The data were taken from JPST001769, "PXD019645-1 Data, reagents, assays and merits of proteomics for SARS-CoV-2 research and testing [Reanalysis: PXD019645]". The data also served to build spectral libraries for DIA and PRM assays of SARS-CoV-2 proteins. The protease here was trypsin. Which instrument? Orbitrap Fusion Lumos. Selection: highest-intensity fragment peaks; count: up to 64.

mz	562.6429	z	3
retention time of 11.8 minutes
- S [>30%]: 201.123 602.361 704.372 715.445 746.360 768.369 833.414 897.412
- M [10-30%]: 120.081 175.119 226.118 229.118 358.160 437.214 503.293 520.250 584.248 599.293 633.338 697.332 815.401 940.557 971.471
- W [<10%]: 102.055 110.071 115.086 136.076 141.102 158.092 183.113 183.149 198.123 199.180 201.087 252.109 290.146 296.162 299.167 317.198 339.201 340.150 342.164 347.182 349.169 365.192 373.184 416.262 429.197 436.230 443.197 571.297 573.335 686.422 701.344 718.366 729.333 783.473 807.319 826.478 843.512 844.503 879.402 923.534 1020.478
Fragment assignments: 175.119 y1 +R; 416.262 y4 +VAA; 503.293 y5 +S; 602.361 y6 +V; 715.445 y7 +I; 940.557 y9 +PQ; 252.109 b2 +HN; 365.192 b3 +I; 436.230 b4 +A; 599.293 b5 +Y; 746.360 b6 +F; 971.471 b8 +PQ; 158.092 y1-NH3; 826.478 y8-NH3; 923.534 y9-NH3; 347.182 b3-H2O; 729.333 b6-NH3; 571.297 a5; 718.366 a6; 339.201 int(PQI); 373.184 int(FPQ); 110.071 H immonium; 120.081 F immonium; 136.076 Y immonium
ID: HNIAYFPQIVSVAAR (secure, 99%)
Theoretical neutral mass: 1684.9049 Da
Share of listed intensity explained: 36%
Stretches of unproven order: H1-N2, P7-Q8, V12-A14